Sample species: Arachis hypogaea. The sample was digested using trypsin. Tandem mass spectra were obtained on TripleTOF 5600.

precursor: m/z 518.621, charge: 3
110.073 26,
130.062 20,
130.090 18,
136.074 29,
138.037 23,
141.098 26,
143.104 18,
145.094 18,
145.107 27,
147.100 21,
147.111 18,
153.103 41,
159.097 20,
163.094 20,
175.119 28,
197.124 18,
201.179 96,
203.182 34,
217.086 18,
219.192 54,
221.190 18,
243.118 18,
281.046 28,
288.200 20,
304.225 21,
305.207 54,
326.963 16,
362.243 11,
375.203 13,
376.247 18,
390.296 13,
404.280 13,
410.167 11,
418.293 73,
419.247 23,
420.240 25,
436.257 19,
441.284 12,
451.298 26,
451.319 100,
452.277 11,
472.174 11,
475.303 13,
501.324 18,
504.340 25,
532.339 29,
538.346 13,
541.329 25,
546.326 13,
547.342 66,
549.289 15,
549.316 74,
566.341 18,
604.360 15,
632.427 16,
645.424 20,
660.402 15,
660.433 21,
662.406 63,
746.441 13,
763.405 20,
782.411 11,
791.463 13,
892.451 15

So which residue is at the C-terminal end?
The residue is arginine (R).

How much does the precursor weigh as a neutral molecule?
1552.841 Da [(m/z − 1.00728) × 3].

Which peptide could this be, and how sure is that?
[+304.2054]-LTEDEINFIR
Match probability: 98%
Not ruled out: nothing close

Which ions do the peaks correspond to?
  175.119 y1
  288.200 y2
  390.296 a1
  418.293 b1
  501.324 b2-H2O
  549.316 y4
  662.406 y5
  763.405 b4
  892.451 b5

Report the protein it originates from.
Nicotinate phosphoribosyltransferase (Ahy_A01g003656, A0A445ETV9), residues 78 to 87; it is shared, with other genes numbering 2.

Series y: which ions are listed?
y1, y2, y4 and y5.

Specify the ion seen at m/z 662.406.
The peak at m/z 662.406 comes from y5, that is, the last 5 residues (INFIR), charge 1+.

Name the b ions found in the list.
b1, b4 and b5.